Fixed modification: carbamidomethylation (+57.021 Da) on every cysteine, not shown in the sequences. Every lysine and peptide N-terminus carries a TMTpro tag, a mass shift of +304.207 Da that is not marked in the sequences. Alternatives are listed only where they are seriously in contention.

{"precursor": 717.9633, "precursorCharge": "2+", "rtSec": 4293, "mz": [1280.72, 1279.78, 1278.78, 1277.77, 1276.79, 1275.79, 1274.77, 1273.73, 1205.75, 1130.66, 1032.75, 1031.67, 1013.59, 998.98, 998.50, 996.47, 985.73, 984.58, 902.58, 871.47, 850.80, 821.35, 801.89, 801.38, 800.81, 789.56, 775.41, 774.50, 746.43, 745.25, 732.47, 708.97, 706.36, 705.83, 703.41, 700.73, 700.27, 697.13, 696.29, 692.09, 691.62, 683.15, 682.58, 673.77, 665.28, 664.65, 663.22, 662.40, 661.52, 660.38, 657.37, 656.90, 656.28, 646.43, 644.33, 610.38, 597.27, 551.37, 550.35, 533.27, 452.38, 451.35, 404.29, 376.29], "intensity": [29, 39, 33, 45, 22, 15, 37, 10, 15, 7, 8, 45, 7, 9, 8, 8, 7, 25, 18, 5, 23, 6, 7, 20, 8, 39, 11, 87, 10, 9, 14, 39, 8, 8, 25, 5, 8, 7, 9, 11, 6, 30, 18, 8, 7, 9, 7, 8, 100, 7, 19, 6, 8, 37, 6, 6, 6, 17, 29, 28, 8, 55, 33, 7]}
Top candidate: VELGAPIK (0.99)
Modifications: only the fixed ones; Precursor mass error: +1.2 ppm; Cleavages seen: 7 of 7; Protein match: Large ribosomal subunit protein bL9 (rplI, A0A291QBQ0); Residues: 115-122; Taxon: Streptomyces formicae; Measured neutral mass: 1433.912 Da; Order not fixed by the main ion series: none
What each peak is: a1 at 376.29; b1 at 404.29; y1 at 451.35; y1 isotope at 452.38; b2 at 533.27; b3 at 646.43; y3 at 661.52; y3 isotope at 662.40; b4 at 703.41; precursor-H2O 2+ at 708.97; y4 at 732.47; b5 at 774.50; b5 isotope at 775.41; y5 at 789.56; b6 at 871.47; y6 at 902.58; b7 at 984.58; b7 isotope at 985.73; y7-H2O at 1013.59; y7 at 1031.67; y7 isotope at 1032.75

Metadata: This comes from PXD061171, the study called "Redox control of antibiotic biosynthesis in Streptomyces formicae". Sampled organism(s): Streptomyces formicae. Recorded for this sample: material: whole-cell biomass; medium: SFM agar; time: 5 days growth. The proteins were cleaved with trypsin. Fragmentation was carried out by CID, with Orbitrap Eclipse as the instrument. MS2 resolution: low (0.5 m/z tolerance).